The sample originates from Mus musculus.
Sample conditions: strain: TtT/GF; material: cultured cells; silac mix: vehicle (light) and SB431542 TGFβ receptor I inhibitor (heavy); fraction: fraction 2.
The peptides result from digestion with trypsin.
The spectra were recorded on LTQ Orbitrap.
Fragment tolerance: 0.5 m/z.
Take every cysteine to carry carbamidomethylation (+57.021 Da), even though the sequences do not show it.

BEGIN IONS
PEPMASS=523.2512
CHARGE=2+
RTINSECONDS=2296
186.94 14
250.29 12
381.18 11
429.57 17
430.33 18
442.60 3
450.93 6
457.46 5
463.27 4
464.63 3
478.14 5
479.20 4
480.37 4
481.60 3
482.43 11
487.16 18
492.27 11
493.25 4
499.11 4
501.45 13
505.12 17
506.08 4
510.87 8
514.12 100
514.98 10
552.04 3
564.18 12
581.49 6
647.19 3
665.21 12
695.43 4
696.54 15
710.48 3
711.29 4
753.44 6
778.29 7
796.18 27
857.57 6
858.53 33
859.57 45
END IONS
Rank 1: GEYDVTMPK(+6.02) (99%)
Formula: C39[13C]6H70N10O16S | Mass error: -1.4 ppm | Cleavages seen: 6 of 8 | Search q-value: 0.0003 | Protein match: AHNAK nucleoprotein (Ahnak, E9Q616) | Species: Mus musculus
Explained peaks:
- 186.94: b2
- 250.29: y2
- 381.18: y3
- 430.33: y7++
- 482.43: y4
- 514.12: p-H2O++
- 564.18: b5
- 581.49: y5
- 647.19: b6-H2O
- 665.21: b6
- 696.54: y6
- 778.29: b7-H2O
- 796.18: b7
- 859.57: y7